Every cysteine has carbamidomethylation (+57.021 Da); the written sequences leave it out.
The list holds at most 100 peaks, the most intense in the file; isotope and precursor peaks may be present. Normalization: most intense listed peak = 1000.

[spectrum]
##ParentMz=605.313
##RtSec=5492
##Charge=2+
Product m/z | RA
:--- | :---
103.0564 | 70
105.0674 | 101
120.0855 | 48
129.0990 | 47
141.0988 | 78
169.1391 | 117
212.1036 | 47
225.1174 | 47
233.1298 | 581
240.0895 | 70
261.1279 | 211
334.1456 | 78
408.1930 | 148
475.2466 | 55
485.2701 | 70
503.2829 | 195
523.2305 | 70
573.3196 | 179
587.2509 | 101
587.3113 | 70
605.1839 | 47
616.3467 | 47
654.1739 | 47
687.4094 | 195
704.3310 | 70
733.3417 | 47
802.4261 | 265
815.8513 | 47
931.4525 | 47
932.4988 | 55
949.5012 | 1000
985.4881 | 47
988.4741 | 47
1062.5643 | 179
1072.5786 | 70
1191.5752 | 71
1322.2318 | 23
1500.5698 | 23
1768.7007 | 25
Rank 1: M(+15.99)IFDAIEQVK (99%)
Calculated mass: 1208.6111 Da; Protein's organism: Arabidopsis thaliana; Neutral mass: 1208.611 Da; Order not shown by the fragments: A5-I6, E7-K10
Assigned peaks: a2 233.1298; b2 261.1279; b3 408.1930; y8++ 475.2466; y4-H2O 485.2701; y4 503.2829; b4 523.2305; y6 687.4094; y7 802.4261; y8 949.5012; y9 1062.5643

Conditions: The biological source of the sample is Arabidopsis thaliana. Proteolysis was carried out with trypsin. Recorded on TripleTOF 5600.